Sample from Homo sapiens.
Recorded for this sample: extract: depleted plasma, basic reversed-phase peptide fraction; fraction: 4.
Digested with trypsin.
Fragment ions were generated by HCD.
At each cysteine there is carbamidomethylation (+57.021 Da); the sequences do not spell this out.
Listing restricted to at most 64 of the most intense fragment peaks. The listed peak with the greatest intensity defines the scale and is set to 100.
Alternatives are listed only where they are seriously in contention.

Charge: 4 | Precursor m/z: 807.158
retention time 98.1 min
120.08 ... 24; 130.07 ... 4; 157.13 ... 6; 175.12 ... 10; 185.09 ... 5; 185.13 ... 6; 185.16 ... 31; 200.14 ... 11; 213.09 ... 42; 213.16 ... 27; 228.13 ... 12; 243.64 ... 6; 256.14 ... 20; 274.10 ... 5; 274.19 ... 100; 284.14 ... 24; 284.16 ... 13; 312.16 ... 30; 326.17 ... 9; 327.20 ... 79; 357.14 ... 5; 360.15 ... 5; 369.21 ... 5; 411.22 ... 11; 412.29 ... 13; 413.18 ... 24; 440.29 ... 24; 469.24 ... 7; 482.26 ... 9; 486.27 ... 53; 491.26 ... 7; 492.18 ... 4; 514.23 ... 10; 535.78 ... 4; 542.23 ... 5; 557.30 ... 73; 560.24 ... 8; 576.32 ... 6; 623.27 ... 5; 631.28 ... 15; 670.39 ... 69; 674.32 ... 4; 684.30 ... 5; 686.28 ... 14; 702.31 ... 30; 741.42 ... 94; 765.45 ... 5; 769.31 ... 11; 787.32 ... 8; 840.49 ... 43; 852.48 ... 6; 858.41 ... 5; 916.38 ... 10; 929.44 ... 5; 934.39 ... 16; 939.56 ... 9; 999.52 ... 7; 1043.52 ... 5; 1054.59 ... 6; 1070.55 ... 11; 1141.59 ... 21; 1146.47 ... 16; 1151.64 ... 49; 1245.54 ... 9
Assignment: VINLPLDSM(ox)AAPWETGDTFPDVVAIAPDVR, 99%
Modifications: oxidation on M9; Monoisotopic mass: 3224.6064 Da; Share of listed intensity explained: 85%; Bond coverage: 18 of 29; Species: Homo sapiens
Assignments: 120.08 (F immonium); 157.13 (AI-CO internal); 175.12 (y1); 185.09 (PD-CO internal); 185.13 (AI internal); 185.16 (a2); 200.14 (IN-CO internal); 213.09 (PD internal); 213.16 (b2); 228.13 (IN internal); 243.64 (y4(2+)); 256.14 (PW-CO internal); 274.10 (TGD internal); 274.19 (y2); 284.14 (PW internal); 312.16 (PDV internal); 326.17 (PLD internal); 327.20 (b3); 360.15 (FPD internal); 411.22 (PDVV internal); 412.29 (a4); 413.18 (PWE internal); 440.29 (b4); 469.24 (y4-NH3); 482.26 (PDVVA internal); 486.27 (y4); 514.23 (PWET internal); 557.30 (y5); 560.24 (PLDSM(ox) internal); 576.32 (y11(2+)); 631.28 (PLDSM(ox)A internal); 670.39 (y6); 686.28 (PWETGD internal); 741.42 (y7); 765.45 (b7); 840.49 (y8); 852.48 (b8); 939.56 (y9); 999.52 (b9); 1054.59 (y10); 1070.55 (b10); 1141.59 (b11); 1151.64 (y11)